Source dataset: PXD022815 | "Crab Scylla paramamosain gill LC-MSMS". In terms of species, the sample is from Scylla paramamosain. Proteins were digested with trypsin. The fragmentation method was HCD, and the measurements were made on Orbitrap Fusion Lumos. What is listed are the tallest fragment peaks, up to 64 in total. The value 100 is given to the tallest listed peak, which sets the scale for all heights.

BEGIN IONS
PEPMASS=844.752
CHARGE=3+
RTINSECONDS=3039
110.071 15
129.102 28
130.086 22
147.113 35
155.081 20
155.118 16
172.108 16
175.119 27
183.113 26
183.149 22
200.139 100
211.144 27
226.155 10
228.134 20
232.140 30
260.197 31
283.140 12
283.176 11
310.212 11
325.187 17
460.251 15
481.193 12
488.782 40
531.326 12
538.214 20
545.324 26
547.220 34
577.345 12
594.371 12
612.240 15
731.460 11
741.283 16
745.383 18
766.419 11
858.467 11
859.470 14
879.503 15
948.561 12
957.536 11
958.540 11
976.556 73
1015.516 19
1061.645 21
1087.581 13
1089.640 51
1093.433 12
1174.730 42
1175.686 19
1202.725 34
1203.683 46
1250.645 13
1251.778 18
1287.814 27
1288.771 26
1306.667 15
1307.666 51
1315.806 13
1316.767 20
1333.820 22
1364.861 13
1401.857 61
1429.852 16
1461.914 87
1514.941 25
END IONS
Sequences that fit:
#1 [Gln->pyro-Glu]-QFTHDEHTNIVLVGPSGVVTADGR [probable]
Chemical formula: C110H170N32O37
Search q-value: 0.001
Residues the ladder does not order: Q1-D5, H7-N9, I10-V13, G14-D22
Ion assignments:
y1: 175.119
y2: 232.140
y11: 1015.516
b5: 612.240
b6: 741.283
b9: 1093.433
b9²⁺: 547.220
b8-H2O²⁺: 481.193
b9-H2O²⁺: 538.214
imm H: 110.071